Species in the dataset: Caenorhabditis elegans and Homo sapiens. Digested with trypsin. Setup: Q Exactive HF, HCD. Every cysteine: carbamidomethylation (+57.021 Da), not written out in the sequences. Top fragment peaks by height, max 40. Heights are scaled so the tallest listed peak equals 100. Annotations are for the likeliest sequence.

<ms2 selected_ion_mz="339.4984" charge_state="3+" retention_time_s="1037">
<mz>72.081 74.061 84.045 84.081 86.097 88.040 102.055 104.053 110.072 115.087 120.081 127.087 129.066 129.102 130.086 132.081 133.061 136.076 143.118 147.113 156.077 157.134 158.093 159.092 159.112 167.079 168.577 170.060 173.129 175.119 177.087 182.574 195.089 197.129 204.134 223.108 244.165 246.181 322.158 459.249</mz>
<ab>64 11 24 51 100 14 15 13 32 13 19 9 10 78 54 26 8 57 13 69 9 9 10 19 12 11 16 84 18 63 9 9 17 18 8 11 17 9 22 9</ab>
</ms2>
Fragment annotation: 129.102 (y1-H2O), 147.113 (y1), 72.081 (immonium V), 130.086 (y1-NH3), 84.081 (immonium K-NH3), 110.072 (immonium H), 159.092 (immonium W), 88.040 (immonium D), 74.061 (y1 2+), 246.181 (y2)
Plausible peptides:
* WGHDSTSVK	0.90
Error: +1.0 ppm | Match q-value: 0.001 | Protein match: Intermediate filament protein ifa-4 (ifa-4, P90900) | Location: 109-117 | Precursor neutral mass: 1015.473 Da | Stretches of unproven order: W1-S7